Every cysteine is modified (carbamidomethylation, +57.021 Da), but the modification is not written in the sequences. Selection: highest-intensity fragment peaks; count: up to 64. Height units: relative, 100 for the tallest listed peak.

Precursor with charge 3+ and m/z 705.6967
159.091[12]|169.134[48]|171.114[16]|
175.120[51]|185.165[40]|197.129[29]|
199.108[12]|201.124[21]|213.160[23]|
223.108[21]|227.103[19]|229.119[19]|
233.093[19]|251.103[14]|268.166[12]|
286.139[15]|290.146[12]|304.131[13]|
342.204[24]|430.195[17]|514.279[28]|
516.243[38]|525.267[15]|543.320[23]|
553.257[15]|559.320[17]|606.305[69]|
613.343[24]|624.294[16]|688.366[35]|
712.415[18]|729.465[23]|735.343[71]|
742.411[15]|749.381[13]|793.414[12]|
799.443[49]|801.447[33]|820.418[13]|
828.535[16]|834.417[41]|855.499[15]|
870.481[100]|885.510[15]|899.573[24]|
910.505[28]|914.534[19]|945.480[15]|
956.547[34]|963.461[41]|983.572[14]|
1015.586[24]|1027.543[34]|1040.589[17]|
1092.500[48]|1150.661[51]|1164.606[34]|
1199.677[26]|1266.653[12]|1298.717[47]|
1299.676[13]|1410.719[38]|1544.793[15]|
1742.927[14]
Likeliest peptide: IVAGLGGLDNIEEVEGCITR, fairly high, 90%
Modifications: only the fixed ones
Calculated mass: 2114.0678 Da
Share of listed intensity explained: 25%
Bonds covered: 8 of 19
From protein: PTS system glucose-specific EIICB component (ptsG2, A0ABY3Z5J3)
Position in protein: 8-27
Protein's organism: Streptomyces rimosus
Residues whose order the peaks leave open: I1-V2, A3-N10, G16-T19
Peak assignments: 175.120: y1; 185.165: a2; 213.160: b2; 286.139: internal GLD; 606.305: y5; 735.343: y6; 834.417: y7; 910.505: b10; 963.461: y8; 1092.500: y9

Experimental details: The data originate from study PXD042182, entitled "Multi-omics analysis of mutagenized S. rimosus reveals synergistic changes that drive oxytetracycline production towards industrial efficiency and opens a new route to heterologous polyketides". Organism of origin: Streptomyces rimosus subsp. rimosus. Recorded for this sample: material: cells. Digested with trypsin. The mass spectrometer used for acquisition was Q Exactive HF. Multiply charged fragments may be listed at their singly charged m/z, since the data were charge-deconvoluted.